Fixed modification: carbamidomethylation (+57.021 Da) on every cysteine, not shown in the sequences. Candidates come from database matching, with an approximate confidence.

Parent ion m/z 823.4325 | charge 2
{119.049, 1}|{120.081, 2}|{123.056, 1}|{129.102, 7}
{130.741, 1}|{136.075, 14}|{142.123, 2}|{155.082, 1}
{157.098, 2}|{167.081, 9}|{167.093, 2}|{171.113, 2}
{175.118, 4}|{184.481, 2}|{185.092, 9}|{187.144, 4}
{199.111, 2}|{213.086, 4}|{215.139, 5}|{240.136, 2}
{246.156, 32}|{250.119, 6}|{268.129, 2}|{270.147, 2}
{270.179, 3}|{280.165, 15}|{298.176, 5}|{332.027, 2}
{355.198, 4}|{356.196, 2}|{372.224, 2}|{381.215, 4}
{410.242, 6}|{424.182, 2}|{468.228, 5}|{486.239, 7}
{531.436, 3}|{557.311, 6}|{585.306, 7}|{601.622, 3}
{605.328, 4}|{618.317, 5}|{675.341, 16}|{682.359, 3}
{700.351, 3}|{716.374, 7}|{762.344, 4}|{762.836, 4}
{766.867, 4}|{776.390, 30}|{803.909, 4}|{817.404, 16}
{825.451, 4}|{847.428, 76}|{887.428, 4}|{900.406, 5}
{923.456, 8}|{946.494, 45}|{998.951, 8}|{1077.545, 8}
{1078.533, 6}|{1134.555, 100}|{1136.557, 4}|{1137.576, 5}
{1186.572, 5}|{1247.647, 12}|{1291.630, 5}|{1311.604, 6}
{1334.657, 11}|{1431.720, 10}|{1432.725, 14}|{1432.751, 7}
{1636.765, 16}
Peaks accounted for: 175.118 is y1; 246.156 is y2; 618.317 is y6; 675.341 is y7; 776.390 is y8; 847.428 is y9; 946.494 is y10; 1077.545 is y11; 1134.555 is y12; 1247.647 is y13; 1334.657 is y14; 1431.720 is y15; 716.374 is y15^2+; 215.139 is b2; 381.215 is b4-H2O; 682.359 is b7-H2O; 187.144 is a2; 157.098 is int(PS-CO); 167.081 is int(PS-H2O); 171.113 is int(IG); 185.092 is int(PS); 280.165 is int(PSI-H2O); 298.176 is int(PSI); 355.198 is int(PSIG); 486.239 is int(PSIGM); 585.306 is int(PSIGMV); 1432.725 is y15 iso1
Match: ITPSIGMVATGSVADAR (firm, 99%)
Molecular formula: C69H120N20O24S | Error: -0.0 ppm | Cleavages seen: 12 of 16 | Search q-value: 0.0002 | Order taken from the database: I1-T2, S12-D15

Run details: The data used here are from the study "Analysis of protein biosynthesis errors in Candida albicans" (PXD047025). Organism: Candida albicans. Sample details: strain: T0; genotype: wild type; material: cells; medium: YPD; time: exponential phase (OD 1.0-1.5). Proteins were digested with trypsin. The data come from Q Exactive.